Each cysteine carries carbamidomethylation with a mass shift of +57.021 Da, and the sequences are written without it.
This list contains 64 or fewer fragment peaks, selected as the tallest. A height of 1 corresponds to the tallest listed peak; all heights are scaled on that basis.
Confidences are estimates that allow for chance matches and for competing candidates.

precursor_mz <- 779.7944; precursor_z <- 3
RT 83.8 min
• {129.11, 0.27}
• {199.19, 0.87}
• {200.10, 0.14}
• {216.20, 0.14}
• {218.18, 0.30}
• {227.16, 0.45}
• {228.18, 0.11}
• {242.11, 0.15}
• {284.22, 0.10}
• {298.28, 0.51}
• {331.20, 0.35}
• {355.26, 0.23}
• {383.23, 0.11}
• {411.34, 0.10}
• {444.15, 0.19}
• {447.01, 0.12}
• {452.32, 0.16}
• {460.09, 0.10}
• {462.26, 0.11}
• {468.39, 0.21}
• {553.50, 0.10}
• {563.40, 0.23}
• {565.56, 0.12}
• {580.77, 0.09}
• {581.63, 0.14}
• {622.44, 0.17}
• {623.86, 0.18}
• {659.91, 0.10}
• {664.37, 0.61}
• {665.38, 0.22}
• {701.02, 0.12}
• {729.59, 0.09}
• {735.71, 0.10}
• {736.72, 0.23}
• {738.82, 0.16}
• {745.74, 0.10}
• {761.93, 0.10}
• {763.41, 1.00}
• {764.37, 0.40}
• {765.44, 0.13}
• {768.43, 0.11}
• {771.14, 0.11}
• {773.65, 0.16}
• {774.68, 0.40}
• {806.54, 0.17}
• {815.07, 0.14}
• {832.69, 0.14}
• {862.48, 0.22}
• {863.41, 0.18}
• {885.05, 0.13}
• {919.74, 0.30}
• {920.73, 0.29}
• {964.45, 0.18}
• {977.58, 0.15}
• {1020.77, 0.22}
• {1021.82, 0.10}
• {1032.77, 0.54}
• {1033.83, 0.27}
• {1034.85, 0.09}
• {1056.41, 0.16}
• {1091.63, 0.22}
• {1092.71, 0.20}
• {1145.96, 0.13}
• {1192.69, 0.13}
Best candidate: LIALGIKPLIITNDVVTTEDAK
ID confidence: 99%
Modifications: none; Elemental formula: C106H185N25O33; Share of listed intensity explained: 61%; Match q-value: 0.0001; Protein: Urease accessory protein UreG 2 (ureG2, A9W297); Location: 28-49; Taxon: Methylorubrum extorquens
Ions assigned:
129.11  y1-H2O
199.19  a2
218.18  y2
227.16  b2
298.28  b3
355.26  b7 2+
411.34  b4
462.26  y4
468.39  b5
553.50  a6
563.40  y5 or b6-H2O
664.37  y6
665.38  y6 isotope
729.59  b14-H2O 2+
738.82  b14 2+
763.41  y7
764.37  y7 isotope
806.54  b8
815.07  y15 2+
862.48  y8
919.74  b9
977.58  y9
1020.77  y19 2+
1032.77  b10
1033.83  b10 isotope
1056.41  y20 2+
1091.63  y10
1145.96  b11
1192.69  y11

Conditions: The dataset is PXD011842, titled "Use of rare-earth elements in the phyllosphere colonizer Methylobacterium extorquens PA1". The origin of the sample is Methylorubrum extorquens PA1. Protease used: trypsin. Fragmentation: HCD; instrument: Orbitrap Fusion. Fragment m/z values are accurate only to about 0.5.